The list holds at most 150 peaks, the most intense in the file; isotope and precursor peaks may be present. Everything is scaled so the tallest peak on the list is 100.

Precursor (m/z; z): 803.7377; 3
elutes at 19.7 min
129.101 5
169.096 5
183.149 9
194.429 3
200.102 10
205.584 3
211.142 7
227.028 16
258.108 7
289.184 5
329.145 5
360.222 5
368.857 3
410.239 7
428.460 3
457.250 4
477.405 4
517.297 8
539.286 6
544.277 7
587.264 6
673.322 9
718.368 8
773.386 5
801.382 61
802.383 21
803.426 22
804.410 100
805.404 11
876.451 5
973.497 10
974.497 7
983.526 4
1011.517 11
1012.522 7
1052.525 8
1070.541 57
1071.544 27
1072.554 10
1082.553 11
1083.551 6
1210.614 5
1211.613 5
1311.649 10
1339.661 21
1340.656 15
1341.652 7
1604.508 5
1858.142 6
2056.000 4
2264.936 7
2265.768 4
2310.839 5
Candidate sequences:
#1 [Carbamidomethyl]-RATASEQPLAQEPPASGGSPATTK: 60%
#2 none of these: 40%
Neutral mass: 2408.191 Da
Fragment annotation: 129.101: y1-H2O | 169.096: internal-PA | 183.149: internal-PL-CO | 200.102: internal-AQ | 211.142: internal-PL | 258.108: internal-EQ | 329.145: internal-AQE | 410.239: internal-QPLA | 457.250: b4 | 517.297: y5 | 544.277: b5 | 673.322: b6 | 718.368: y8 | 773.386: a7 | 801.382: b7 | 802.383: b7 13C | 805.404: y9 | 876.451: y10 | 973.497: y11 | 974.497: y11 13C | 983.526: a9 | 1011.517: b9 | 1012.522: b9 13C | 1052.525: y12-H2O | 1070.541: y12 | 1071.544: y12 13C | 1072.554: y12 13C2 | 1082.553: b10 | 1083.551: b10 13C | 1210.614: b11 | 1211.613: b11 13C | 1339.661: b12 | 1340.656: b12 13C | 1341.652: b12 13C2

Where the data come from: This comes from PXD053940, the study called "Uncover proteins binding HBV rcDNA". The biological source of the sample is Homo sapiens. Recorded for this sample: strain: HepG2-NTCP-K7; material: cell extract; time: 5 min; extract: streptavidin bead pull-down, urea elution. Protein cleavage by trypsin. Instrument used: Orbitrap Exploris 480. Fragmentation used: HCD.